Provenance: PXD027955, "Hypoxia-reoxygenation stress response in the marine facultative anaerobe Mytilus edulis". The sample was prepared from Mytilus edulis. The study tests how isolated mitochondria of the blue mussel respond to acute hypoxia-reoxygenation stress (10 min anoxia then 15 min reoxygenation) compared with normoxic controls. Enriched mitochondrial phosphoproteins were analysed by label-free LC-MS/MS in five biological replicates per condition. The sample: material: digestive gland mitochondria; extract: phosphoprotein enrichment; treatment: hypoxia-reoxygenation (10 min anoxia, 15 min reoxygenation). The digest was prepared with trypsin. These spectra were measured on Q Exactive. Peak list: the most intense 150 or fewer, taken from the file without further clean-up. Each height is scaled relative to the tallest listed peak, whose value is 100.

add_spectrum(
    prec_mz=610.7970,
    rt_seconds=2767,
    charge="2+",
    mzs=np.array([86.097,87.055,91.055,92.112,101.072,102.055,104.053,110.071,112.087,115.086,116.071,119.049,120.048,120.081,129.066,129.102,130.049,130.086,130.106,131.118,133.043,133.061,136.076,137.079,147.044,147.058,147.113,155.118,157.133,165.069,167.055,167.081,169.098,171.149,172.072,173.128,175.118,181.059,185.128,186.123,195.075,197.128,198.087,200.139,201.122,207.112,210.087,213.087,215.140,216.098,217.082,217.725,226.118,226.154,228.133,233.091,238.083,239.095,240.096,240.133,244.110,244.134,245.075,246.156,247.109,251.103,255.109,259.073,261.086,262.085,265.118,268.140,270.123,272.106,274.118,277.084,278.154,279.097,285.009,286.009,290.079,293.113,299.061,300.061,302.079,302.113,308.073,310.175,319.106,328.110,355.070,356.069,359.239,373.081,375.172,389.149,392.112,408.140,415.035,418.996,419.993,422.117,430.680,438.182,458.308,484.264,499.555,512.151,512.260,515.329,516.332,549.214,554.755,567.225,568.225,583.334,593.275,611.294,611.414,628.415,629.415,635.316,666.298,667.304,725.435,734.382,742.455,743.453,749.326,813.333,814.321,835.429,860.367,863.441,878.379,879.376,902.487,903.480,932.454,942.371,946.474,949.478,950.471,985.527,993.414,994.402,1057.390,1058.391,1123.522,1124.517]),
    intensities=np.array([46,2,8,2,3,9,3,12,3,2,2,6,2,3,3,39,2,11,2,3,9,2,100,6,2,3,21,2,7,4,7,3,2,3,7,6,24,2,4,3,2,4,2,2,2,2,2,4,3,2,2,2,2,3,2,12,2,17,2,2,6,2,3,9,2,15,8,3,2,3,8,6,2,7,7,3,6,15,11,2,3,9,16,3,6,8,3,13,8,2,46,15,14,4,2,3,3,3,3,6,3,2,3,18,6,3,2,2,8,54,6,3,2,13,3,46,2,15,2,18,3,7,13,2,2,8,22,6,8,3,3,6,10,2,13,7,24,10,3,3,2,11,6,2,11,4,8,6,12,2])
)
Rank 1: GNM(+15.99)C(+57.02)NIGVIAR
Match confidence: 99%
PTMs: oxidation on M3 and carbamidomethylation on C4; Mass error: -0.6 ppm; Intensity explained: 24%; Backbone bonds with an ion: 9 of 10
Annotated peaks:
y5 515.329
L/I immonium 86.097
y1 175.118
y8 902.487
y7 742.455
y6 628.415
y3 359.239
C(cam) immonium 133.043
y2 246.156
b3 319.106
b3-CH4SO 255.109
b2 172.072
b3-NH3 302.079
y5 isotope 516.332
y4 458.308
y7 isotope 743.453
y6 isotope 629.415
R-NH3 immonium 112.087
M immonium 104.053
N immonium 87.055
y9-CH4SO 985.527
y7-NH3 725.435
internal NM(+15.99)C(+57.02) 422.117
Looks chimeric with: YDEM(+15.99)VEC(+57.02)MK (2+), giving y1 147.113, y2 278.154, b2 279.097, b3 408.140, y3 438.182, y4 567.225, y5 666.298, y6 813.333, y7 942.371